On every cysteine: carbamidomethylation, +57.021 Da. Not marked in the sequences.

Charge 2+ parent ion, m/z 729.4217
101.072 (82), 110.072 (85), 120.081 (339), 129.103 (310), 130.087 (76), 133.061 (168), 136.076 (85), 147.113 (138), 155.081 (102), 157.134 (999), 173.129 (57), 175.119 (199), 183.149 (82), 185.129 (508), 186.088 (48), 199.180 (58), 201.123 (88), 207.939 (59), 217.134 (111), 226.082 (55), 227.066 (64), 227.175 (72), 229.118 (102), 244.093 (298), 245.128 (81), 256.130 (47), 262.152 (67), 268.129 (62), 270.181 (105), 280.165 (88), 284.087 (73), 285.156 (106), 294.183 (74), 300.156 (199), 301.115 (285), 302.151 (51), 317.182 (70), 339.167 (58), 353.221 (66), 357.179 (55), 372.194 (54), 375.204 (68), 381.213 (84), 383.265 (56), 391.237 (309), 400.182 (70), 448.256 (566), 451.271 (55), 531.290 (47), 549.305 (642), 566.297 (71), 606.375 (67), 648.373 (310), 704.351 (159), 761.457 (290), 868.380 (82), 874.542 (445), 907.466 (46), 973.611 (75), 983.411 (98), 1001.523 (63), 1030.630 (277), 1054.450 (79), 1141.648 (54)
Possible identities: {"ALDQGVLLVTGPFK": "near certain, 99%"}
Modifications: none
Calculated mass: 1456.8290 Da
Precursor mass error: -0.1 ppm
Share of listed intensity explained: 78%
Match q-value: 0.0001
Protein's organism: Neurospora crassa
Measured neutral mass: 1456.829 Da
Peak labels: 157.134 -> a(2); 549.305 -> y(5); 448.256 -> y(4); 185.129 -> b(2); 874.542 -> y(8); 120.081 -> F immonium; 648.373 -> y(6); 129.103 -> y(1)-18; 391.237 -> y(3); 244.093 -> DQ internal; 761.457 -> y(7); 301.115 -> DQG internal; 1030.630 -> y(10); 300.156 -> b(3); 147.113 -> y(1); 217.134 -> PF-28 internal; 285.156 -> QGV internal; 270.181 -> GVL internal; 229.118 -> LD internal; 155.081 -> GP internal; 201.123 -> VT internal; 101.072 -> Q immonium; 245.128 -> PF internal; 130.087 -> y(1)-17; 973.611 -> y(9); 294.183 -> y(2); 227.175 -> LL internal; 566.297 -> b(6)-18; 400.182 -> DQGV internal; 199.180 -> LL-28 internal; 173.129 -> VT-28 internal; 383.265 -> GVLL internal; 357.179 -> LDQ internal; 302.151 -> GPF internal; 186.088 -> QG internal; 531.290 -> y(5)-18; 256.130 -> TGP internal

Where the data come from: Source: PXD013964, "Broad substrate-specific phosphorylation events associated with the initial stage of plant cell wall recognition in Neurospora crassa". The sample material stems from Neurospora crassa. Experimental condition: strain: FGSC 2489; genotype: wild type; medium: Vogel's salts, pre-grown on 2% sucrose; treatment: cellobiose; dose: 0.5%; time: 2 minute; extract: IMAC phosphopeptide enrichment. Proteolysis: trypsin. Spectra from Q Exactive.